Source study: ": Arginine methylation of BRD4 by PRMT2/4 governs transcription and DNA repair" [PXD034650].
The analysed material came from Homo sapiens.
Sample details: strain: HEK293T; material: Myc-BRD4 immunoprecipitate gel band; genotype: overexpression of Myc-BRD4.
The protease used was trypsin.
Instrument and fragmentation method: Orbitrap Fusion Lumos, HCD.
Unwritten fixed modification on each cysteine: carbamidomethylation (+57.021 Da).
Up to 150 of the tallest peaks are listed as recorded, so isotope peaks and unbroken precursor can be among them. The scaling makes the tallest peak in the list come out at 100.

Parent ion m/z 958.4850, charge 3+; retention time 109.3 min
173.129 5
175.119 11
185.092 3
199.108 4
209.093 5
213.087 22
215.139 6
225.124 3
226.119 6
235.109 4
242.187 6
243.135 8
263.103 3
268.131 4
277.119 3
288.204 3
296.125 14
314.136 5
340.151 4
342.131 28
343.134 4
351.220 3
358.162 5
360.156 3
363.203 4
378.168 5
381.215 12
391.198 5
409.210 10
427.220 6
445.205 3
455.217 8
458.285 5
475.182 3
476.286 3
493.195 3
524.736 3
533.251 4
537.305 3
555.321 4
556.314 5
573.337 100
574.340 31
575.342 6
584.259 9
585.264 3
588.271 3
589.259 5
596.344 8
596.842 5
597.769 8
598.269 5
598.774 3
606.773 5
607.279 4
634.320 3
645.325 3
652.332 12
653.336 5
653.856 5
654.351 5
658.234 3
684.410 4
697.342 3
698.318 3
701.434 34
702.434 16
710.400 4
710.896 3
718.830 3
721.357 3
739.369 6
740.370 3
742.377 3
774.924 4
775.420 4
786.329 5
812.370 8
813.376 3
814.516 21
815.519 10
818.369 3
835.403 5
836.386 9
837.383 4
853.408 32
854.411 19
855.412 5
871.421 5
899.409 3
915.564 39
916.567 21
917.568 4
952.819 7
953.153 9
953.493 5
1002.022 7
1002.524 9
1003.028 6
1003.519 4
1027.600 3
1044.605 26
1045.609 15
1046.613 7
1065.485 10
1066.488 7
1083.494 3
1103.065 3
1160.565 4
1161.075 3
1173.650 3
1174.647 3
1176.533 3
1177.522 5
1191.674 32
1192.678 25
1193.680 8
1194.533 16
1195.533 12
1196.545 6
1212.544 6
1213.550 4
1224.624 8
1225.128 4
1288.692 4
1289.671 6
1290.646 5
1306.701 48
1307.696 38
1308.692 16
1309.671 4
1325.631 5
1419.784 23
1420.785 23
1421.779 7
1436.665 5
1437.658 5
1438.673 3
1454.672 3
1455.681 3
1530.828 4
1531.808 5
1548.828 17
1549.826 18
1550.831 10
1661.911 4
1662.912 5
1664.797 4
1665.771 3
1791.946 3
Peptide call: EPSLKN(+0.98)SNPDEIEIDFETLKPSTLR
Posterior probability: 75%
Close rivals: EPSLKNSN(+0.98)PDEIEIDFETLKPSTLR (25%)
Too few site-determining ions to place the modification firmly.
Taxon: Homo sapiens
Peak labels for the first candidate: 573.337 is y5; 1306.701 is y11; 915.564 is y8; 1307.696 is y11 isotope; 701.434 is y6; 1191.674 is y10; 853.408 is b8-H2O; 574.340 is y5 isotope; 342.131 is internal-PDE; 1044.605 is y9; 1192.678 is y10 isotope; 1419.784 is y12; 1420.785 is y12 isotope; 213.087 is internal-PD; 916.567 is y8 isotope; 814.516 is y7; 854.411 is b8-H2O isotope; 1549.826 is y13 isotope; 1548.828 is y13; 702.434 is y6 isotope; 1194.533 is b11-H2O; 1308.692 is y11 2nd isotope; 1045.609 is y9 isotope; 296.125 is b3-H2O; 652.332 is b6-H2O; 1195.533 is b11-H2O isotope; 175.119 is y1; 815.519 is y7 isotope; 409.210 is b4-H2O; 1065.485 is b10-H2O; 1550.831 is y13 2nd isotope; 1002.524 is y17++ isotope; 584.259 is internal-PDEIE; 953.153 is parent-NH3+++ isotope; 1193.680 is y10 2nd isotope; 597.769 is b11-H2O++; 243.135 is internal-EI; 596.344 is y10++; 455.217 is internal-PDEI; 1421.779 is y12 2nd isotope; 1046.613 is y9 2nd isotope; 1002.022 is y17++; 952.819 is parent-NH3+++; 1066.488 is b10-H2O isotope; 1196.545 is b11-H2O 2nd isotope; 739.369 is b7-H2O; 242.187 is internal-LK; 1212.544 is b11; 575.342 is y5 2nd isotope; 1289.671 is y11-NH3; 215.139 is internal-TL; 1003.028 is y17++ 2nd isotope; 427.220 is b4; 598.269 is b11-H2O++ isotope; 653.336 is b6-H2O isotope; 953.493 is parent-NH3+++ 2nd isotope; 1531.808 is y13-NH3; 1437.658 is b13-NH3; 458.285 is y8++; 596.842 is y10++ isotope; 654.351 is y11++ isotope; 1325.631 is b12; 209.093 is b2-H2O; 855.412 is b8-H2O 2nd isotope; 1436.665 is b13-H2O; 871.421 is b8; 1662.912 is y14 isotope; 653.856 is y11++; 556.314 is y5-NH3; 378.168 is internal-FET; 314.136 is b3; 358.162 is internal-DEI; 606.773 is b11++; 775.420 is y13++ isotope; 917.568 is y8 2nd isotope; 343.134 is internal-PDE isotope; 1530.828 is y13-H2O; 1213.550 is b11 isotope; 199.108 is a2; 1288.692 is y11-H2O; 340.151 is internal-DEI-H2O; 1661.911 is y14; 533.251 is b10-H2O++; 774.924 is y13++; 607.279 is b11++ isotope; 235.109 is internal-DF-CO; 710.400 is y12++; 684.410 is y6-NH3; 555.321 is b5; 537.305 is b5-H2O; 585.264 is internal-PDEIE isotope; 740.370 is b7-H2O isotope; 710.896 is y12++ isotope; 718.830 is b13-H2O++; 1454.672 is b13; 1174.647 is y10-NH3; 1083.494 is b10; 1665.771 is b15-NH3; 225.124 is internal-EI-H2O; 697.342 is internal-PDEIEI; 1455.681 is b13 isotope; 277.119 is internal-FE; 445.205 is internal-KN(+0.98)SN; 263.103 is internal-DF; 360.156 is internal-FET-H2O; 185.092 is internal-PS; 476.286 is y4; 1173.650 is y10-H2O; 493.195 is internal-DFET; 288.204 is y2; 1438.673 is b13-NH3 isotope; 598.774 is b11-H2O++ 2nd isotope; 351.220 is y6++